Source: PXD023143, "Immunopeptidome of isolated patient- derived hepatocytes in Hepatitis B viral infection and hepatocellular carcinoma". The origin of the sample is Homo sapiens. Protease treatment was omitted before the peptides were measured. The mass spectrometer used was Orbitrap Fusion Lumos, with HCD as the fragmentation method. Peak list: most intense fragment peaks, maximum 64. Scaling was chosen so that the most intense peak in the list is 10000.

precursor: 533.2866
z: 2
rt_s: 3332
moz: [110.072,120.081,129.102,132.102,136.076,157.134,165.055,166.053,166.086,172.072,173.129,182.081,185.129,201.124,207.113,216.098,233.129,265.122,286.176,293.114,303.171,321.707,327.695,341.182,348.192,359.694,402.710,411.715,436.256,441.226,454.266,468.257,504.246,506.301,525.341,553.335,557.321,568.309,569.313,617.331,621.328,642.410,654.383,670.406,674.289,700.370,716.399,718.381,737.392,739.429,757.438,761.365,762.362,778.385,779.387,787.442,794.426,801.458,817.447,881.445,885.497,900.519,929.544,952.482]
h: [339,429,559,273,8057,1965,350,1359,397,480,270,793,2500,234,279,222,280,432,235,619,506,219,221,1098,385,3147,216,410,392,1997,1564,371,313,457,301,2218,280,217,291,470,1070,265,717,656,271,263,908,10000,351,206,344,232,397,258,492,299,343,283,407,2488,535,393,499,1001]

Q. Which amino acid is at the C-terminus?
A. M (methionine).

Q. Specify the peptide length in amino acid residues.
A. Residues: 9.

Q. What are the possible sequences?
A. LAYPDKLVM(ox) (99%)

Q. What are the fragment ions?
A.
136.076,imm(Y)
157.134,a2
166.053,y1
185.129,b2
201.124,y2-CH4SO
265.122,y2
327.695,y6-CH4SO^2
341.182,internal PDK
348.192,b3
359.694,y6^2
441.226,y7^2
454.266,internal PDKL
504.246,internal YPDK
506.301,y4
553.335,internal PDKLV
621.328,y5
654.383,y6-CH4SO
700.370,y6-H2O
718.381,y6
801.458,b7
817.447,y7-CH4SO
881.445,y7
900.519,b8
952.482,y8

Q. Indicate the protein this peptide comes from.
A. Conserved oligomeric Golgi complex subunit 3 (COG3, Q96JB2), residues 486 to 494.